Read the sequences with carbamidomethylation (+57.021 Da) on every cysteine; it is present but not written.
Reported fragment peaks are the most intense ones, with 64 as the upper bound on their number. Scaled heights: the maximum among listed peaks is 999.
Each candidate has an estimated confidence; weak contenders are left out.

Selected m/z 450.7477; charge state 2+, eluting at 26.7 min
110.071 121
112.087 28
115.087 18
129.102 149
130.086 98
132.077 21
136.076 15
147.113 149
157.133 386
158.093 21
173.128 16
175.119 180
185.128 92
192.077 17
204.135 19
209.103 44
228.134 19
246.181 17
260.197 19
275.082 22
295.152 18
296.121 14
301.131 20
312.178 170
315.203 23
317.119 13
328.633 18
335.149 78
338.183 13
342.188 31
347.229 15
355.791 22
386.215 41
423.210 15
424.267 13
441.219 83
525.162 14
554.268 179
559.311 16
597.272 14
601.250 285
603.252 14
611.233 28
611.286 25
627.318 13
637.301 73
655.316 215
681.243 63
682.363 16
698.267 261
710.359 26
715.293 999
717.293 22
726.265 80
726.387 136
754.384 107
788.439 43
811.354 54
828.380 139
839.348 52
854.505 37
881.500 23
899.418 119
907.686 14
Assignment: ANRPDTVK
P(correct): 90%
Formula: C37H65N13O13; Precursor mass error: -1.8 ppm; Intensity explained: 24%; Bonds covered: 4 of 7; Precursor neutral mass: 899.481 Da; Residues whose order the peaks leave open: A1-R3, P4-D5
Peak assignments:
* 147.113 = y1
* 246.181 = y2
* 347.229 = y3
* 559.311 = y5
* 342.188 = b3
* 554.268 = b5
* 655.316 = b6
* 754.384 = b7
* 129.102 = y1-H2O
* 130.086 = y1-NH3
* 637.301 = b6-H2O
* 158.093 = a2
* 627.318 = a6
* 726.387 = a7
* 112.087 = imm R-NH3

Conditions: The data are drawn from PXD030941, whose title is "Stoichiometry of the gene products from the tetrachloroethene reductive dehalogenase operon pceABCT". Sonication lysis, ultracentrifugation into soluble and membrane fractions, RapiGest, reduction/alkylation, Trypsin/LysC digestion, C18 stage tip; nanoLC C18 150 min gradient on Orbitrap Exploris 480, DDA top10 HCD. Digestion: trypsin. Acquisition was done on Orbitrap Exploris 480.